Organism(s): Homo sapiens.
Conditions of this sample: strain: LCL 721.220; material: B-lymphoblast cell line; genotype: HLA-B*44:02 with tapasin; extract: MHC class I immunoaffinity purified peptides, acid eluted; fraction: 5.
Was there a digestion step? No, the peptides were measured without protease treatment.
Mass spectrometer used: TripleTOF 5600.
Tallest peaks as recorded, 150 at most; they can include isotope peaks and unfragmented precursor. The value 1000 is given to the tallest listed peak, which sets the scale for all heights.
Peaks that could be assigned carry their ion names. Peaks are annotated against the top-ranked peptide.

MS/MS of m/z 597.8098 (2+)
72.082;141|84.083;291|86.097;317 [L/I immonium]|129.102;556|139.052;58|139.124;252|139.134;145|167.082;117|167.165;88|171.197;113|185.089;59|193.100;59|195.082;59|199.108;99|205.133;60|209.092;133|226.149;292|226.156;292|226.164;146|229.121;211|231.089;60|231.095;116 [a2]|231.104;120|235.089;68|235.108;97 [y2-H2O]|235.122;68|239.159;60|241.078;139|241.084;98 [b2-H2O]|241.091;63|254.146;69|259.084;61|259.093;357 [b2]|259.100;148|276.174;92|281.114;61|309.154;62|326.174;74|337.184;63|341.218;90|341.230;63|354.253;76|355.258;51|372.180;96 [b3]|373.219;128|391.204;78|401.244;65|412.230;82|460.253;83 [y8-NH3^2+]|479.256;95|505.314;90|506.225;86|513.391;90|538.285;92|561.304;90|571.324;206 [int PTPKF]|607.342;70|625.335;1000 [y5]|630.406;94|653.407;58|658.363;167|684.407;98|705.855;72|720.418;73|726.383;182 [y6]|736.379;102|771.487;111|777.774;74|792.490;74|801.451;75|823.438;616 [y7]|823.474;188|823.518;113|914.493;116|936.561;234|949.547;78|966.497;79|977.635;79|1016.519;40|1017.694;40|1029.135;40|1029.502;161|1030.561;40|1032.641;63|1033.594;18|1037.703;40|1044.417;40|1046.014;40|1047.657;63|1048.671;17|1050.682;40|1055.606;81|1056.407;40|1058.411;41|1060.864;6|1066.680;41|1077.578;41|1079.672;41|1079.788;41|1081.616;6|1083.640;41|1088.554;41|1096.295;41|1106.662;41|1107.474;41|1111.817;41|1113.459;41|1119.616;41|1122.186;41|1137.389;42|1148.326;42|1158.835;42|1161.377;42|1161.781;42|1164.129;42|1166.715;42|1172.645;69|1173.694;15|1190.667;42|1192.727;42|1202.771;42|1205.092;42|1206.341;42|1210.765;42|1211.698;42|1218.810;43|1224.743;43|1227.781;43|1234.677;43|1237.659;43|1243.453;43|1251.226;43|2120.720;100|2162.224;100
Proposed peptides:
1. EELPTPKFSF - 0.90
Monoisotopic mass: 1193.5968 Da | Error: +6.9 ppm | Share of listed intensity explained: 24% | Bonds covered: 4 of 9 | Residues whose order the peaks leave open: P6-F10